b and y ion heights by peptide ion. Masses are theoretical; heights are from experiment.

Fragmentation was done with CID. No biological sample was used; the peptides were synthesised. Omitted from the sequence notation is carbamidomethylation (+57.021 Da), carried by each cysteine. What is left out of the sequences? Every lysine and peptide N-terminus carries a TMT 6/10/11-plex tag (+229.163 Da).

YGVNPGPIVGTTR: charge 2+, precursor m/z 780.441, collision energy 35
<peaks>
#1 276.167 : 1% y2
#2 377.214 : 1% y3
#3 393.234 : 20% b1
#4 400.735 : 1% y8++
#5 434.236 : 8% y4
#6 449.261 : 3% y9++
#7 450.255 : 27% b2
#8 533.304 : 7% y5
#9 549.323 : 39% b3
#10 646.388 : 2% y6
#11 663.366 : 97% b4
#12 743.441 : 13% y7
#13 760.419 : 6% b5
#14 800.462 : 12% y8
#15 817.441 : 21% b6
#16 897.515 : 100% y9
#17 914.493 : 2% b7
#18 1011.558 : 60% y10
#19 1027.577 : 18% b8
#20 1110.627 : 10% y11
#21 1126.646 : 20% b9
#22 1167.648 : 43% y12
#23 1183.667 : 4% b10
#24 1284.715 : 2% b11
#25 1385.763 : 9% b12
</peaks>

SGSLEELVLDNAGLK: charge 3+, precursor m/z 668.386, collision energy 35
<peaks>
#1 376.276 : 95% y1
#2 480.290 : 5% y7++
#3 489.360 : 31% y2
#4 529.824 : 5% y8++
#5 546.381 : 100% y3
#6 574.340 : 2% b4
#7 617.418 : 17% y4
#8 650.887 : 2% y10++
#9 703.382 : 2% b5
#10 731.461 : 14% y5
#11 815.467 : 21% y13++
#12 832.425 : 14% b6
#13 846.488 : 17% y6
#14 945.509 : 19% b7
#15 959.572 : 10% y7
#16 1044.578 : 24% b8
#17 1157.661 : 5% b9
#18 1272.688 : 2% b10
</peaks>

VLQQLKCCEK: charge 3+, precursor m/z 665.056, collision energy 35
<peaks>
#1 329.239 : 23% b1
#2 376.276 : 18% y1
#3 442.323 : 12% b2
#4 505.318 : 9% y2
#5 570.381 : 9% b3
#6 584.895 : 29% b6++
#7 591.822 : 21% y5++
#8 648.364 : 17% y6++
#9 698.440 : 10% b4
#10 712.394 : 19% y7++
#11 744.925 : 12% b8++
#12 776.423 : 16% y8++
#13 809.446 : 12% b9++
#14 811.524 : 16% b5
#15 825.380 : 22% y4
#16 832.965 : 100% y9++
#17 1182.638 : 3% y5
#18 1295.722 : 1% y6
</peaks>

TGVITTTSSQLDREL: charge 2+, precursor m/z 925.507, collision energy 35
<peaks>
#1 331.218 : 12% b1
#2 388.239 : 33% b2
#3 417.246 : 70% y3
#4 487.308 : 78% b3
#5 532.273 : 7% y4
#6 600.392 : 57% b4
#7 645.357 : 7% y5
#8 701.440 : 35% b5
#9 773.415 : 12% y6
#10 795.438 : 58% b13++
#11 802.487 : 25% b6
#12 860.447 : 100% y7
#13 903.535 : 98% b7
#14 947.479 : 20% y8
#15 990.567 : 13% b8
#16 1048.527 : 32% y9
#17 1077.599 : 8% b9
#18 1149.575 : 37% y10
#19 1205.657 : 17% b10
#20 1250.622 : 87% y11
#21 1318.742 : 10% b11
#22 1363.706 : 70% y12
#23 1433.769 : 83% b12
#24 1462.775 : 10% y13
#25 1519.796 : 35% y14
</peaks>

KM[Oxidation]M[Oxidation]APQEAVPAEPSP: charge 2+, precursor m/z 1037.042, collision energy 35
<peaks>
#1 300.155 : 3% y3
#2 429.198 : 1% y4
#3 587.428 : 2% b1
#4 597.288 : 50% y6
#5 653.849 : 9% b7++
#6 689.367 : 20% b8++
#7 696.356 : 4% y7
#8 738.901 : 70% b9++
#9 787.428 : 3% b10++
#10 822.946 : 18% b11++
#11 887.468 : 67% b12++
#12 935.994 : 3% b13++
#13 952.536 : 6% b4
#14 979.510 : 29% b14++
#15 1121.547 : 3% y11
#16 1177.647 : 2% b6
#17 1306.690 : 5% b7
#18 1377.727 : 9% b8
#19 1476.796 : 100% b9
#20 1644.885 : 2% b11
#21 1773.928 : 7% b12
</peaks>

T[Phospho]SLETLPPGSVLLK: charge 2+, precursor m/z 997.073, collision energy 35
<peaks>
#1 376.276 : 4% y1
#2 411.184 : 3% b1
#3 489.360 : 3% y2
#4 602.444 : 3% y3
#5 611.300 : 3% b3
#6 701.512 : 1% y4
#7 740.343 : 8% b4
#8 788.544 : 1% y5
#9 841.391 : 2% b5
#10 845.566 : 5% y6
#11 942.619 : 6% y7
#12 954.475 : 15% b6
#13 1039.671 : 100% y8
#14 1152.755 : 7% y9
#15 1253.803 : 10% y10
#16 1382.846 : 4% y11
#17 1495.930 : 1% y12
#18 1582.962 : 5% y13
#19 1617.870 : 2% b13
</peaks>

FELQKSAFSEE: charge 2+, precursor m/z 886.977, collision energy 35
<peaks>
#1 377.239 : 7% b1
#2 506.281 : 18% b2
#3 511.203 : 1% y4
#4 513.769 : 5% y7++
#5 552.845 : 18% b5++
#6 582.241 : 5% y5
#7 596.361 : 27% b6++
#8 619.365 : 8% b3
#9 631.879 : 46% b7++
#10 669.273 : 2% y6
#11 698.862 : 4% y10++
#12 705.413 : 59% b8++
#13 747.424 : 14% b4
#14 748.929 : 28% b9++
#15 813.451 : 100% b10++
#16 1026.531 : 12% y7
#17 1104.682 : 5% b5
#18 1154.589 : 9% y8
#19 1191.714 : 6% b6
#20 1262.751 : 3% b7
#21 1267.673 : 14% y9
#22 1396.716 : 10% y10
</peaks>

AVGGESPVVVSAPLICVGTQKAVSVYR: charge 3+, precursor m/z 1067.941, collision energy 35
<peaks>
#1 301.207 : 5% b1
#2 400.276 : 20% b2
#3 457.297 : 11% b3
#4 514.319 : 15% b4
#5 524.283 : 16% y4
#6 590.356 : 6% y8++
#7 623.351 : 6% y5
#8 643.361 : 46% b5
#9 669.391 : 10% y10++
#10 694.388 : 19% y6
#11 718.925 : 7% y11++
#12 730.393 : 72% b6
#13 798.940 : 40% y12++
#14 827.446 : 4% b7
#15 855.482 : 28% y13++
#16 912.024 : 4% y14++
#17 926.514 : 70% b8
#18 960.551 : 95% y15++
#19 996.069 : 37% y16++
#20 1025.583 : 79% b9
#21 1039.585 : 71% y17++
#22 1051.646 : 21% y7
#23 1089.119 : 34% y18++
#24 1124.651 : 48% b10
#25 1138.654 : 30% y19++
#26 1179.705 : 9% y8
#27 1188.188 : 4% y20++
#28 1211.683 : 31% b11
#29 1236.714 : 100% y21++
#30 1254.717 : 10% b21++
#31 1280.752 : 50% y9
#32 1282.720 : 41% b12
#33 1290.235 : 7% b22++
#34 1337.774 : 51% y10
#35 1339.769 : 47% b23++
#36 1344.751 : 12% y23++
#37 1373.262 : 13% y24++
#38 1379.773 : 4% b13
#39 1383.285 : 14% b24++
#40 1401.773 : 65% y25++
#41 1432.820 : 17% b25++
#42 1436.842 : 18% y11
#43 1451.307 : 49% y26++
#44 1492.857 : 11% b14
#45 1514.351 : 29% b26++
#46 1596.873 : 43% y12
#47 1605.941 : 15% b15
#48 1709.957 : 13% y13
#49 1765.972 : 5% b16
#50 1823.041 : 5% y14
#51 1865.040 : 4% b17
#52 1920.094 : 59% y15
#53 1922.062 : 14% b18
#54 1991.131 : 8% y16
</peaks>

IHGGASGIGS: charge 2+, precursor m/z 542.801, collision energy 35
<peaks>
#1 276.155 : 1% y3
#2 333.177 : 10% y4
#3 343.254 : 2% b1
#4 376.716 : 6% b6++
#5 405.227 : 100% b7++
#6 420.209 : 3% y5
#7 461.769 : 87% b8++
#8 480.313 : 9% b2
#9 490.280 : 89% b9++
#10 537.335 : 1% b3
#11 594.356 : 3% b4
#12 605.289 : 4% y8
#13 665.393 : 9% b5
#14 742.348 : 2% y9
#15 752.425 : 6% b6
#16 809.447 : 14% b7
#17 922.531 : 4% b8
</peaks>